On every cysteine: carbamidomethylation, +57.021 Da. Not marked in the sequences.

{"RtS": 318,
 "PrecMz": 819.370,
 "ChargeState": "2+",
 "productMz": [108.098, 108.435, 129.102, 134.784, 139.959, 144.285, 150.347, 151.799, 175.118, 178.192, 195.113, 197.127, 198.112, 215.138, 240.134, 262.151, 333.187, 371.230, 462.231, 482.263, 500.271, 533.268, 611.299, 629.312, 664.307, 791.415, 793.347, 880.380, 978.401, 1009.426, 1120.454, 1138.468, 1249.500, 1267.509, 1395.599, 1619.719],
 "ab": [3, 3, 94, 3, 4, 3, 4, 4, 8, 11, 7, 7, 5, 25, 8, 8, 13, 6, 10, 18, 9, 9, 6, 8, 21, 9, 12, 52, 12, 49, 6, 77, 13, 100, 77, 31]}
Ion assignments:
mz,ion
175.118,y1 +R
262.151,y2 +S
333.187,y3 +A
462.231,y4 +E
533.268,y5 +A
664.307,y6 +M
793.347,y7 +E
880.380,y8 +S
1009.426,y9 +E
1138.468,y10 +E
1267.509,y11 +E
1395.599,y12 +K
371.230,b3 +EIK
500.271,b4 +E
629.312,b5 +E
1120.454,y10-H2O
1249.500,y11-H2O
482.263,b4-H2O
611.299,b5-H2O
215.138,a2
Proposed sequence: EIKEEESEMAEASR
Posterior probability: 99%
Next best: -
Calculated monoisotopic mass: 1636.7250 Da
Explained intensity: 72%
Backbone bonds with an ion: 12 of 13
Residues the ladder does not order: E1-I2

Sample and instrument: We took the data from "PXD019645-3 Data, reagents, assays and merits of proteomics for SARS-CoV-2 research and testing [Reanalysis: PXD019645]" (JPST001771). The study provides deep proteomes of cell line models used in SARS-CoV-2 research (Calu-3, Caco-2, ACE2-transfected A549, Vero E6) and follows proteome changes upon SARS-CoV-2 infection of Vero E6 cells. It also builds spectral libraries for DIA and PRM assays of viral proteins. Conditions of this sample: material: cells. Protease: trypsin. Instrument for these spectra: Orbitrap Fusion Lumos.